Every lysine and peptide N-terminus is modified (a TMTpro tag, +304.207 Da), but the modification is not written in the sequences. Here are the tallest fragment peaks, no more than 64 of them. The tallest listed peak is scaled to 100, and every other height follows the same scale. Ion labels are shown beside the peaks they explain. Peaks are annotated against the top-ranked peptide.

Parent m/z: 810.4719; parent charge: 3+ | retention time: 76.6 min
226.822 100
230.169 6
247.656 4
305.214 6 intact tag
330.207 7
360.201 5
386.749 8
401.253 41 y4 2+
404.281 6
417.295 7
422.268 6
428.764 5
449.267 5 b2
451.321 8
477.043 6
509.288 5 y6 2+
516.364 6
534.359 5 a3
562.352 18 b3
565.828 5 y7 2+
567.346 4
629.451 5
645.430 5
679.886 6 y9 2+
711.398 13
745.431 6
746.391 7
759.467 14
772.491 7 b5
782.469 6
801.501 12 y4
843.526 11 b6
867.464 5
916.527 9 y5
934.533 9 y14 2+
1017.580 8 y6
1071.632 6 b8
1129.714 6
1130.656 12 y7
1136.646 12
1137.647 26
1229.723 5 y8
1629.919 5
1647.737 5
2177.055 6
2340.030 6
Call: GSLPIALDEVITDGHKR
Confidence in the match: almost certain
Other candidates: none in contention
Modifications: only the fixed ones; Formula: C95[13C]14H183N25[15N]4O32; Theoretical neutral mass: 2428.3935 Da; Share of listed intensity explained: 36%; Bond coverage: 10 of 16; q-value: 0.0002

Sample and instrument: The digestion used trypsin. Spectra were acquired on Orbitrap Fusion Lumos.